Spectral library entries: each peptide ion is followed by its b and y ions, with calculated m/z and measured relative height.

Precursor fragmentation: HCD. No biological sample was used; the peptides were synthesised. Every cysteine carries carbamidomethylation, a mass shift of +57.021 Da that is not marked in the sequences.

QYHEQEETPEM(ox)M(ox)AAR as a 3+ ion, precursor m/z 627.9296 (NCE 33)
175.119 9 y1
246.156 6 y2
317.193 8 y3
343.648 2 b5²⁺
408.170 6 b6²⁺
419.183 100 y7²⁺
429.188 10 b3
464.229 6 y4
469.707 7 y8²⁺
472.691 6 b7²⁺
523.215 2 b8²⁺
558.231 14 b4
611.264 18 y5
686.289 10 b5
740.307 16 y6
815.332 15 b6
837.359 58 y7
938.407 7 y8
944.374 19 b7
1045.422 10 b8

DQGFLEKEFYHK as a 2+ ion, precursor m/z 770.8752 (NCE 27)
147.113 20 y1
244.093 41 b2
284.172 46 y2
301.114 55 b3
447.235 19 y3
448.183 28 b4
490.745 3 y7²⁺
547.287 5 y8²⁺
561.267 11 b5
594.303 23 y4
620.822 16 y9²⁺
649.332 70 y10²⁺
690.309 12 b6
697.822 45 b11²⁺
713.362 100 y11²⁺
723.346 24 y5
818.404 3 b7
851.441 38 y6
947.447 22 b8
980.484 42 y7
1093.568 53 y8
1240.636 11 y9
1257.579 38 b10
1297.658 35 y10
1394.638 14 b11

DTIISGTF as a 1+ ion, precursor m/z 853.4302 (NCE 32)
166.086 9 y1
217.082 38 b2
267.134 17 y2
324.155 6 y3
330.166 100 b3
411.187 6 y4
443.250 21 b4
524.271 9 y5
530.282 6 b5
587.304 4 b6

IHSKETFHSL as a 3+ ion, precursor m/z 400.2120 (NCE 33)
110.071 100 immonium H
132.102 11 y1
219.134 18 y2
251.150 28 b2
338.182 19 b3
356.193 18 y3
474.743 4 y8²⁺
490.751 2 b8²⁺
503.261 6 y4
534.267 11 b9²⁺
543.272 9 y9²⁺
604.309 7 y5
733.352 7 y6
843.436 1 b7
861.446 4 y7
948.479 4 y8

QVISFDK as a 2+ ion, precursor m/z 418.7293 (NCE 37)
147.113 56 y1
228.134 6 b2
262.140 100 y2
341.218 27 b3
409.208 34 y3
496.240 80 y4
609.324 23 y5
708.393 1 y6

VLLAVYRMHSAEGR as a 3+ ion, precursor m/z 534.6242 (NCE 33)
175.119 4 y1
213.160 21 b2
232.140 8 y2
326.244 3 b3
432.220 1 y4
472.230 1 y8²⁺
519.252 4 y5
553.762 12 y9²⁺
603.296 20 y10²⁺
638.814 61 y11²⁺
656.311 2 y6
695.356 100 y12²⁺
751.898 19 y13²⁺
787.352 3 y7

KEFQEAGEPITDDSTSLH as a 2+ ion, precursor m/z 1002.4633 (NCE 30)
156.077 100 y1
258.145 6 b2
269.161 20 y2
356.193 17 y3
405.213 9 b3
457.241 9 y4
533.272 8 b4
543.259 2 y10²⁺
544.273 26 y5
615.804 3 b11²⁺
659.299 20 y6
662.314 20 b5
730.831 4 b13²⁺
733.352 24 b6
774.326 17 y7
790.373 12 b7
800.360 2 y15²⁺
873.894 3 y16²⁺
875.374 31 y8
919.416 77 b8
938.416 2 y17²⁺
988.458 4 y9
1016.468 2 b9
1085.511 94 y10
1129.552 19 b10
1214.554 5 y11
1230.600 5 b11
1271.575 27 y12
1342.612 18 y13
1345.627 5 b12
1460.654 3 b13
1471.655 7 y14